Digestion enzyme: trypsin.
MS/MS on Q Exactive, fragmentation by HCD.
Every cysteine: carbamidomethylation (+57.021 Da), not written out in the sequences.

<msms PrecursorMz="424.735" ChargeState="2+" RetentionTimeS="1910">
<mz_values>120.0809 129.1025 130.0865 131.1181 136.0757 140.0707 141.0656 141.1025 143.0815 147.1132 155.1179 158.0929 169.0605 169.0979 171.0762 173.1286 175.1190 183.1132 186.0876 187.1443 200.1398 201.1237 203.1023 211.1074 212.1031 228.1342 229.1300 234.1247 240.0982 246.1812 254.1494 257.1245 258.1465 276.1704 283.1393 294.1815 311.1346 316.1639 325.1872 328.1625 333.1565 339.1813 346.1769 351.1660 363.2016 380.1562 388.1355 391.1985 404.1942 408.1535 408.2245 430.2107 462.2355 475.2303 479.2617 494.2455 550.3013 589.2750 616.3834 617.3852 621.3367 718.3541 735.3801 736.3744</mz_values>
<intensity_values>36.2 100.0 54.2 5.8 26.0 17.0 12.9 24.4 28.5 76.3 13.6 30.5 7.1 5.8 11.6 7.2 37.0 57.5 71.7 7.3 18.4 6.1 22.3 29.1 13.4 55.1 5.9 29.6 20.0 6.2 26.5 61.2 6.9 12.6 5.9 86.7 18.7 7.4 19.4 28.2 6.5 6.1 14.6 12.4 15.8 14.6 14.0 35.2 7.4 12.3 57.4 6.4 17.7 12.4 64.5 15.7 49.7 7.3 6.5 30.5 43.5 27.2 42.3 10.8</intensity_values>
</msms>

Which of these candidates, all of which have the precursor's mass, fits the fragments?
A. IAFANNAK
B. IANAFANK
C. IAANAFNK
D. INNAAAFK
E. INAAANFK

Result: E, INAAANFK.

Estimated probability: 0.99
Peak assignments: Imm-F at 120.0809 | y1-H2O at 129.1025 | y1-NH3 at 130.0865 | int(AA) at 143.0815 | y1 at 147.1132 | int(NA-CO) at 158.0929 | int(NA) at 186.0876 | a2 at 200.1398 | b2-NH3 at 211.1074 | b2 at 228.1342 | int(NAA) at 257.1245 | y2-H2O at 276.1704 | y2 at 294.1815 | int(NAAA) at 328.1625 | int(ANF) at 333.1565 | y3-NH3 at 391.1985 | int(AANF) at 404.1942 | y3 at 408.2245 | y4-NH3 at 462.2355 | y4 at 479.2617 | y5 at 550.3013 | y6 at 621.3367 | y7-NH3 at 718.3541 | y7 at 735.3801